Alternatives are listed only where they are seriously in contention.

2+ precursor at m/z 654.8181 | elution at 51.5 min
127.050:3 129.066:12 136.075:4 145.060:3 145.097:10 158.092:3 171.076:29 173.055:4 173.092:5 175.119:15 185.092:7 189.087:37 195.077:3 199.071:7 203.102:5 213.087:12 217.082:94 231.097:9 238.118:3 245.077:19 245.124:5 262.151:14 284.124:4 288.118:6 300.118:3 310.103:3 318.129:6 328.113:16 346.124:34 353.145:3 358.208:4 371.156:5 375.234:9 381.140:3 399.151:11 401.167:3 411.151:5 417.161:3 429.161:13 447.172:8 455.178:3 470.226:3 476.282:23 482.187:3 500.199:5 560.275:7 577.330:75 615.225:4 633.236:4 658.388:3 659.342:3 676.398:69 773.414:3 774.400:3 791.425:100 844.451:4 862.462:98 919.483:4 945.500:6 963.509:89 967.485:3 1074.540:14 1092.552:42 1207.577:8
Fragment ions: 175.119: y1; 262.151: y2; 375.234: y3; 476.282: y4; 577.330: y5; 676.398: y6; 791.425: y7; 862.462: y8; 963.509: y9; 1092.552: y10; 1207.577: y11; 217.082: b2; 346.124: b3; 447.172: b4; 633.236: b6; 158.092: y1-NH3; 245.124: y2-NH3; 358.208: y3-NH3; 658.388: y6-H2O; 773.414: y7-H2O; 774.400: y7-NH3; 844.451: y8-H2O; 945.500: y9-H2O; 1074.540: y10-H2O; 199.071: b2-H2O; 328.113: b3-H2O; 429.161: b4-H2O; 500.199: b5-H2O; 615.225: b6-H2O; 189.087: a2; 318.129: a3; 145.097: int TA-CO; 173.092: int TA; 185.092: int TT-H2O; 203.102: int TT; 213.087: int ET-H2O; 231.097: int ET; 245.077: int DE; 288.118: int TAD; 417.161: int DETA
Peptide matches:
1. TDETADVTTLSR (99%)
Molecular formula: C52H89N15O24
Calculated mass: 1307.6205 Da
Precursor mass error: +0.9 ppm
Matched intensity: 87%
Bonds covered: 11 of 11
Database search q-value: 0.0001
Taxon: Marchantia polymorpha
Precursor neutral mass: 1307.622 Da
Residues the ladder does not order: none

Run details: Material from Marchantia polymorpha was analysed. The proteins were cleaved with trypsin. The instrument in this experiment was Orbitrap Exploris 480; ions were fragmented by HCD.